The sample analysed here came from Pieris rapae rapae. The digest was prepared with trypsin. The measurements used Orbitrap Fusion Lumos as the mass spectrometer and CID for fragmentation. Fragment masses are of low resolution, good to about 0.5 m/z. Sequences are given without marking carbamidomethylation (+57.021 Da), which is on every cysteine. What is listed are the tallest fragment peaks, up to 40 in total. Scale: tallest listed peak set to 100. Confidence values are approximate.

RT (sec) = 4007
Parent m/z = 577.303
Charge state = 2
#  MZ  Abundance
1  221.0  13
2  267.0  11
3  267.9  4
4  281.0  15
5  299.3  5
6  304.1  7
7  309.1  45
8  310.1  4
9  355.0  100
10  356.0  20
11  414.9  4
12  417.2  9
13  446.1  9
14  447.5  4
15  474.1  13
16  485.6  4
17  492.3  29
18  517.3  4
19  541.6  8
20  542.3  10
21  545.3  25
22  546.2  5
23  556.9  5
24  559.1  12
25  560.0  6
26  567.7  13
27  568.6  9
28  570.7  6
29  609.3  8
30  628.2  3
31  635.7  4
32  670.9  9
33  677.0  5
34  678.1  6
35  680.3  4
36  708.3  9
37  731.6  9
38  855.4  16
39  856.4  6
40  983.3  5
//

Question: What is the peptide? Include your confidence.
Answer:
* GLQFYAGIER: near certain, 99%

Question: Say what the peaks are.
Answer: 304.1 -> y2, 417.2 -> y3, 474.1 -> y4, 545.3 -> y5, 708.3 -> y6, 355.0 -> y6^2, 855.4 -> y7, 492.3 -> y8^2, 299.3 -> b3, 446.1 -> b4, 609.3 -> b5, 680.3 -> b6, 281.0 -> b3-H2O, 546.2 -> y5 13C, 856.4 -> y7 13C